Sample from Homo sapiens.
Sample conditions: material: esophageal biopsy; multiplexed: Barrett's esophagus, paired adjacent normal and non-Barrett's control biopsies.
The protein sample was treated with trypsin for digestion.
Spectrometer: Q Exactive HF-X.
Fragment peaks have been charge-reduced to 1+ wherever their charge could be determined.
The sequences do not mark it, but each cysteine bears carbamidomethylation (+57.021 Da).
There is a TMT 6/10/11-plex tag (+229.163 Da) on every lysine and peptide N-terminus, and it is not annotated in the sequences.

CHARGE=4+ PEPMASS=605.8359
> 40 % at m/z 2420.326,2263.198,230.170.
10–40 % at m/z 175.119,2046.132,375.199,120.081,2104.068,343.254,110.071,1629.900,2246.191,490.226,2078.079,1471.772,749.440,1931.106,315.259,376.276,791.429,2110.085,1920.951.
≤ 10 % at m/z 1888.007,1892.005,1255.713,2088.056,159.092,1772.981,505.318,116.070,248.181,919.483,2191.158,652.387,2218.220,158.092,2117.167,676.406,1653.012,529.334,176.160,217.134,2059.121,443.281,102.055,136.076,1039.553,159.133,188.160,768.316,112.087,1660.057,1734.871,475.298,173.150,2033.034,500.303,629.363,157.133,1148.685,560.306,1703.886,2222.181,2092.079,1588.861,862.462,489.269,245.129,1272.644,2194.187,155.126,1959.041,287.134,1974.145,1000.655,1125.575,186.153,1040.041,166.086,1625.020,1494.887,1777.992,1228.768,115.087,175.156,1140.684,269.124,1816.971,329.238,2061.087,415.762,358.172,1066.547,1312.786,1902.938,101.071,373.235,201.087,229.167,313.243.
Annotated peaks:
175.119 y1 +R
375.199 y3 +AE
490.226 y4 +D
768.316 y6 +YD
1125.575 y7 +K
1272.644 y8 +F
1629.900 y9 +K
1892.005 y11 +FD
2078.079 y12 +W
343.254 b1 +I
529.334 b2 +W
676.406 b3 +F
791.429 b4 +D
1148.685 b5 +K
1653.012 b7 +FK
1931.106 b9 +YD
2046.132 b10 +D
2117.167 b11 +A
158.092 y1-NH3
287.134 y2-NH3
358.172 y3-NH3
315.259 a1
1625.020 a7
2420.326 prec
102.055 Imm-E
112.087 Imm-R-NH3
120.081 Imm-F
136.076 Imm-Y
159.092 Imm-W
230.170 cleaved tag
Peptide matches: {"IWFDKFKYDDAER": "99%"}
Error: +0.0 ppm
Bond coverage: 11 of 12
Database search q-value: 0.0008
Source protein: Elongation factor 1-delta (EEF1D, P29692)
Residues: 11-23
Precursor neutral mass: 2419.314 Da